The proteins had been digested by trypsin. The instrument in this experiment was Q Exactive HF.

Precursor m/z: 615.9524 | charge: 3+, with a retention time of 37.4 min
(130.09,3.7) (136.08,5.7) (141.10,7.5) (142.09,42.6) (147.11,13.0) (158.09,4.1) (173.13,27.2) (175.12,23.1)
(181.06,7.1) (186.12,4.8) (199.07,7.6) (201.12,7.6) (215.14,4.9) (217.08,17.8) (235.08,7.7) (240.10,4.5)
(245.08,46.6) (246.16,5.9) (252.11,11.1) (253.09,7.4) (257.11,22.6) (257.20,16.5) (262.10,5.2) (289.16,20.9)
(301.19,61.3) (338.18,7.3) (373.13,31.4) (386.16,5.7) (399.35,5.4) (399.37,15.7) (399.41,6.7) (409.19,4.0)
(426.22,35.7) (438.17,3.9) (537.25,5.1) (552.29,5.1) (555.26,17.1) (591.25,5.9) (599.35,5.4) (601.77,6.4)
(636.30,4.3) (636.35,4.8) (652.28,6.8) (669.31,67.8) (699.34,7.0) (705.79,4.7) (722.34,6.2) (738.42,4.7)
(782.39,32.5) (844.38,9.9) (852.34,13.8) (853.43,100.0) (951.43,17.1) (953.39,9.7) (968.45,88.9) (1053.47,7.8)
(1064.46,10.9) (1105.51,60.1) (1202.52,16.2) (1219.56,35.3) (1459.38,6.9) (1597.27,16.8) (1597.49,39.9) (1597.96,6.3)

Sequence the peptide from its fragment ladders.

Charge 3+ and m/z 615.9524 put the neutral mass of the precursor at 1844.835 Da.

y ladder, starting at 19.018 for water plus a proton, read from the C-terminus:
y1 175.12: +156.10 = R
y2 289.16: +114.04 = N
y3 426.22: +137.06 = H
y4 555.26: +129.04 = E
y5 669.31: +114.05 = N
y6 782.39: +113.08 = L/I
y7 853.43: +71.04 = A
y8 968.45: +115.02 = D
y9 1105.51: +137.06 = H
y10 1219.56: +114.05 = N
Difference between MH+ and the last y ion: 626.28 = a gap of unknown composition

We read the b series from the N-terminus, starting from a proton (1.007):
b1 142.09: +141.08 = V with the terminal +42.01
b2 257.11: +115.02 = D
b3 386.16: +129.05 = E
b ion 1064.46: +678.30 = a gap of unknown composition

b 386.16 plus y 1219.56 differs from the neutral mass plus two protons by 241.13 = a mass that would fit L/I + Q

Reading, N- to C-terminus: (+42.01)-VDE<241.13>NHDALNEHNR (unresolved stretches are given as masses). L stands for leucine or isoleucine, which have the same mass.

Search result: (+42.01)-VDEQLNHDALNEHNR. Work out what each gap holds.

QL accounts for the 241.13 gap (calc. 241.143).
Peptide mass: 1844.840 Da (calculated).

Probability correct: 99%
Peak assignments: 142.09 b1; 158.09 y1-NH3; 175.12 y1; 217.08 int(DE-CO); 245.08 int(DE); 252.11 int(NH); 253.09 int(HD); 257.11 b2; 289.16 y2; 373.13 int(DEQ); 386.16 b3; 409.19 y3-NH3; 426.22 y3; 438.17 int(NHDA); 537.25 y4-H2O; 555.26 y4; 601.77 y10-NH3^2; 652.28 y5-NH3; 669.31 y5; 722.34 y12-NH3^2; 782.39 y6; 844.38 y14-NH3^2; 853.43 y7; 951.43 y8-NH3; 968.45 y8; 1064.46 b9; 1105.51 y9; 1202.52 y10-NH3; 1219.56 y10